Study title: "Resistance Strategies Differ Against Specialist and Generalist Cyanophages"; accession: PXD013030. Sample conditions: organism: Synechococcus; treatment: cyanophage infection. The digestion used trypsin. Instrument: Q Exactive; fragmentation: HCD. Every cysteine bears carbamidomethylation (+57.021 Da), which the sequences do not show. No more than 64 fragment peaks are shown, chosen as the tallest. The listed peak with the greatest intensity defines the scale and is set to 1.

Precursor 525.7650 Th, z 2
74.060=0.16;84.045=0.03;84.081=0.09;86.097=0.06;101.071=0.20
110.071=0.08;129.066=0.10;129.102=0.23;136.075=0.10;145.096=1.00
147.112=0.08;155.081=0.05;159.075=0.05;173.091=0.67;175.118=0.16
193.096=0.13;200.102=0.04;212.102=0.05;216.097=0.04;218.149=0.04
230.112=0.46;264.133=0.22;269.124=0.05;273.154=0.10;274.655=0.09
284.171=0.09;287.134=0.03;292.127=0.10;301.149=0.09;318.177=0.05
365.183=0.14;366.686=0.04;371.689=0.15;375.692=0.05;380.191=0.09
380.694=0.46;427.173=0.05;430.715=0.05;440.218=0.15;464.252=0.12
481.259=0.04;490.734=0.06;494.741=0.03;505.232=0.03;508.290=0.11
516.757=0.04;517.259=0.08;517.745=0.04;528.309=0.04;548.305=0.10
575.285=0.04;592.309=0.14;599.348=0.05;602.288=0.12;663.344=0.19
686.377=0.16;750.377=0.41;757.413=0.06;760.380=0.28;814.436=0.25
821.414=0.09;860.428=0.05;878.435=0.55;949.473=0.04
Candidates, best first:
* TAGASAQVM(ox)AK (prob. 0.99)
Mods: oxidation on M9
Elemental formula: C42H75N13O16S
Calculated monoisotopic mass: 1049.5175 Da
Matched intensity: 68%
Stretches of unproven order: none
What each peak is:
| m/z | ion |
|---|---|
| 145.096 | a(2) |
| 173.091 | b(2) |
| 878.435 | y(9) |
| 230.112 | b(3) |
| 750.377 | y(7) |
| 814.436 | y(9)-CH4SO |
| 129.102 | y(1)-H2O |
| 101.071 | imm. Q |
| 663.344 | y(6) |
| 686.377 | y(7)-CH4SO |
| 74.060 | a(1) |
| 592.309 | y(5) |
| 365.183 | y(3) |
| 464.252 | y(4) |
| 273.154 | a(4) |
| 129.066 | internal AG |
| 301.149 | b(4) |
| 84.081 | imm. K-NH3 |
| 821.414 | y(8) |
| 147.112 | y(1) |
| 757.413 | y(8)-CH4SO |
| 212.102 | b(3)-H2O |
| 159.075 | internal AS |
| 430.715 | y(9)-H2O++ |
| 155.081 | b(2)-H2O |
| 599.348 | y(6)-CH4SO |
| 375.692 | y(7)++ |
| 860.428 | y(9)-H2O |
| 269.124 | internal SAQ-H2O |
| 949.473 | y(10) |
| 516.757 | p-H2O++ |
| 200.102 | internal AQ |
| 216.097 | internal GAS |
| 218.149 | y(2) |
| 366.686 | y(7)-H2O++ |
| 575.285 | y(5)-NH3 |
| 528.309 | y(5)-CH4SO |
| 84.045 | imm. Q-NH3 |
| 287.134 | internal SAQ |